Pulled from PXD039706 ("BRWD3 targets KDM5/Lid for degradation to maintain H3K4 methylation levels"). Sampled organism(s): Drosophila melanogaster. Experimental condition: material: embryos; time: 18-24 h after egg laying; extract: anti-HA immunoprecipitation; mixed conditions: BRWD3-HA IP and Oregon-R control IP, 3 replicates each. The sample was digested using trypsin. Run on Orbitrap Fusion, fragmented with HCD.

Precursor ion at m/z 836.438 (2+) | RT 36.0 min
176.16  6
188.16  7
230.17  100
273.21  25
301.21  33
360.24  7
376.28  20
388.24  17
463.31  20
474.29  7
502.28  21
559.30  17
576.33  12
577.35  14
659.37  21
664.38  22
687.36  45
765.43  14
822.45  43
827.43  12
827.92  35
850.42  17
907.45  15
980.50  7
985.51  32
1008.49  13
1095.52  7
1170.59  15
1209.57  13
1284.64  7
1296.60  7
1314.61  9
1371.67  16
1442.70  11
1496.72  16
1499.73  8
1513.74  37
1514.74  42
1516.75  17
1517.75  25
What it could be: {"[TMT6plex]-ASNGQYGTSNSK[TMT6plex]": "99%"}
Formula: C64[13C]8H116N18[15N]2O25; Intensity explained: 77%; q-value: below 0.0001; Observed mass: 1670.861 Da; Stretches of unproven order: none
Fragment ions:
- whole tag, 230.17
- a1, 273.21
- b1, 301.21
- a2, 360.24
- y1, 376.28
- b2, 388.24
- y2, 463.31
- a3, 474.29
- b3, 502.28
- b4, 559.30
- y3, 577.35
- a5, 659.37
- y4, 664.38
- b5, 687.36
- y5, 765.43
- y6, 822.45
- parent-18^2, 827.43
- parent-17^2, 827.92
- b6, 850.42
- b7, 907.45
- a8, 980.50
- y7, 985.51
- b8, 1008.49
- b9, 1095.52
- y9, 1170.59
- b10, 1209.57
- y10, 1284.64
- b11, 1296.60
- y11, 1371.67